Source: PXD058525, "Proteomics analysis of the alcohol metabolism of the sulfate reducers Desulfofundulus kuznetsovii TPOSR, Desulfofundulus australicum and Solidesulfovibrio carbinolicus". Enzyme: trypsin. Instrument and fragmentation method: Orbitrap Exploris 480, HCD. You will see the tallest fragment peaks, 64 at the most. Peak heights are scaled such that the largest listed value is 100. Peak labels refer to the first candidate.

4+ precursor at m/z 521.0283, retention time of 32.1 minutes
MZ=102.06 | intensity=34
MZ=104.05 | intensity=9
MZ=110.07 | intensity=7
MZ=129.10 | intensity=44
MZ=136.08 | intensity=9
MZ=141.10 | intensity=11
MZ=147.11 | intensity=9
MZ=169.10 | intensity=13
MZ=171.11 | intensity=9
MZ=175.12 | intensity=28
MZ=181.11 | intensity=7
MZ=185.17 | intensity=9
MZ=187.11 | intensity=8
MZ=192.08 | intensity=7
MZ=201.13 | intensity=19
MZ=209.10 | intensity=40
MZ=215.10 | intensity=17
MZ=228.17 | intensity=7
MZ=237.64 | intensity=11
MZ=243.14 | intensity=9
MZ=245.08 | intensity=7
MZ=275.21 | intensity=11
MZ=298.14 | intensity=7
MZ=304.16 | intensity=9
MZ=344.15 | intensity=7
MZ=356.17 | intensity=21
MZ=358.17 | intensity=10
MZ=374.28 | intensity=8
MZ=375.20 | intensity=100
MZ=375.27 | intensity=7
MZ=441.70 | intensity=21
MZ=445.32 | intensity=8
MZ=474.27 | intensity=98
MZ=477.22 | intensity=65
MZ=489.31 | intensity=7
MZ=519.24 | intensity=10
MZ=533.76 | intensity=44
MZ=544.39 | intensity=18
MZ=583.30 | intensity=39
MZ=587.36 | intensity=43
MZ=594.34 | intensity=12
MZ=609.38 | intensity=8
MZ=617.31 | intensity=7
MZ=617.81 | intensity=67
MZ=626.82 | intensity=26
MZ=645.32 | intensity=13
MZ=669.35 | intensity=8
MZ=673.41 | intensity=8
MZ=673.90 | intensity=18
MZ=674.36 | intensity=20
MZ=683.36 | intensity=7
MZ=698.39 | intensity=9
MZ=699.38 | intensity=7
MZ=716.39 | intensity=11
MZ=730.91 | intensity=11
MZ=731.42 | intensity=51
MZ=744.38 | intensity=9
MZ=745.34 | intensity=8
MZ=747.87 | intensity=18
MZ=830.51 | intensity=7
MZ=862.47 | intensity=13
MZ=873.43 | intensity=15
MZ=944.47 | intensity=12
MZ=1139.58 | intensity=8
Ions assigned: 175.12 = y1 | 304.16 = y2 | 375.20 = y3 | 474.27 = y4 | 237.64 = y4^2+ | 587.36 = y5 | 716.39 = y6 | 209.10 = b2 | 356.17 = b3 | 519.24 = b4 | 745.34 = b6 | 441.70 = b7^2+ | 477.22 = b8^2+ | 533.76 = b9^2+ | 583.30 = b10^2+ | 626.82 = b11^2+ | 683.36 = b12^2+ | 747.87 = b13^2+ | 358.17 = y3-17 | 698.39 = y6-18 | 699.38 = y6-17 | 617.81 = b11-18^2+ | 674.36 = b12-18^2+ | 181.11 = a2 | 169.10 = int VS-18 | 171.11 = int VA | 187.11 = int VS | 201.13 = int SL | 243.14 = int LE | 102.06 = E immonium | 110.07 = H immonium | 136.08 = Y immonium
Assignment: AHFYPEHALVSLELVAER
ID confidence: 99%
Modifications: none
Chemical formula: C96H145N25O27
Bonds covered: 15 of 17
Protein: Pyridine nucleotide-disulfide oxidoreductase (C3Y92_14575, A0A4P6HMG7)